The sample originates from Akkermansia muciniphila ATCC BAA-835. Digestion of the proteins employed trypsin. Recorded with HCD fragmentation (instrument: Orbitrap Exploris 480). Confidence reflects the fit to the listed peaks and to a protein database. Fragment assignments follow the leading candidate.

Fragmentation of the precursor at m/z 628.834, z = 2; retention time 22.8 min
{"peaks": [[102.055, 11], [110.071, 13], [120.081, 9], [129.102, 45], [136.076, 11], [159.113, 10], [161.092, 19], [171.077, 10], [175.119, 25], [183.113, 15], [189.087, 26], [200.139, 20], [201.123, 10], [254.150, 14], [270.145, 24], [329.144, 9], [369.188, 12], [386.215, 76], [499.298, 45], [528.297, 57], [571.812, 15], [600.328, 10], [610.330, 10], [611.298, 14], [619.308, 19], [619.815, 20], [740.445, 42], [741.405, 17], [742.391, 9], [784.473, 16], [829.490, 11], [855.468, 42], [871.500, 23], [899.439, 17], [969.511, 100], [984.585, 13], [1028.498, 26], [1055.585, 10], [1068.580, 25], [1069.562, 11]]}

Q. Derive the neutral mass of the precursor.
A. 1255.653 Da, from (m/z − 1.00728) × 2.

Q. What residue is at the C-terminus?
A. Arginine, written R.

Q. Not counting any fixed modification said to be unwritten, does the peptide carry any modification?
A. The answer is no.

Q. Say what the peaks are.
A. 175.119: y1 +R | 386.215: y3 +PN | 499.298: y4 +L | 740.445: y6 +LQ | 855.468: y7 +D | 969.511: y8 +N | 1068.580: y9 +V | 189.087: b2 +TS | 369.188: y3-NH3 | 610.330: y5-NH3 | 171.077: b2-H2O | 270.145: b3-H2O | 161.092: a2 | 329.144: internal VND

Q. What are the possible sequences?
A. TSVNDLQLPNR
Confidence: 99%